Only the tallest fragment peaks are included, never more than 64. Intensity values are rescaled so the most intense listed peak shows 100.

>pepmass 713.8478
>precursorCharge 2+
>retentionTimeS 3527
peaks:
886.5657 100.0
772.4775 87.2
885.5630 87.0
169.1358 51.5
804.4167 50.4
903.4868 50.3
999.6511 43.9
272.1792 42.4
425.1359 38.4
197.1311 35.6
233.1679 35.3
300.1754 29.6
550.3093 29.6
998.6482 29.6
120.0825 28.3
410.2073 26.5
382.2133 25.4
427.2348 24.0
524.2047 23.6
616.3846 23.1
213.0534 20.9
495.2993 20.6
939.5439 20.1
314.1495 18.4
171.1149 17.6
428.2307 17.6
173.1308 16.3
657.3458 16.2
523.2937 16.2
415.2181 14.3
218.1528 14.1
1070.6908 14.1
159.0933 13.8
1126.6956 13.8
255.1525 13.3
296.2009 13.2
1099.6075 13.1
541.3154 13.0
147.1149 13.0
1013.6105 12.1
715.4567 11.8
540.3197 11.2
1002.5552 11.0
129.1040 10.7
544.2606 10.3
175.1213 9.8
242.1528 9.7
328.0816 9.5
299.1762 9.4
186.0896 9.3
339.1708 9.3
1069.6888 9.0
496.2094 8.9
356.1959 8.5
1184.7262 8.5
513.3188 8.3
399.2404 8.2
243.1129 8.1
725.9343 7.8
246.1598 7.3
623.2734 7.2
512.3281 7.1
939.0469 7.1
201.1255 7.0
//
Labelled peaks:
804.4167  y6
903.4868  y7
425.1359  b4
550.3093  y9^2+
120.0825  imm. F
524.2047  b5
213.0534  b2
657.3458  y5
415.2181  y3
296.2009  internal PVV
1099.6075  y9
147.1149  y1
1002.5552  y8
129.1040  y1-H2O
544.2606  y4
328.0816  b3
496.2094  a5
623.2734  b6
Best candidate: DN[Ammonia-loss]DPVVFLEHMK (moderate, 75%)
Precursor neutral mass: 1425.681 Da

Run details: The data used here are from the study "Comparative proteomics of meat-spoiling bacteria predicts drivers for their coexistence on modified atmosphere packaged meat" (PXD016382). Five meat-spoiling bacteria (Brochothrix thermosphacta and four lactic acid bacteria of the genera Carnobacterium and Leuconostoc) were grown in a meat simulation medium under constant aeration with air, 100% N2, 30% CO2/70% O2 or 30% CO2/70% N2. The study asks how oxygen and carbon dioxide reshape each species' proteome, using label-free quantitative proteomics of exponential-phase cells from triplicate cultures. Experimental condition: material: bacterial cells; medium: meat simulation medium; time: exponential growth phase. Proteins were digested with trypsin. MS instrument: Q Exactive HF-X | fragmentation: HCD.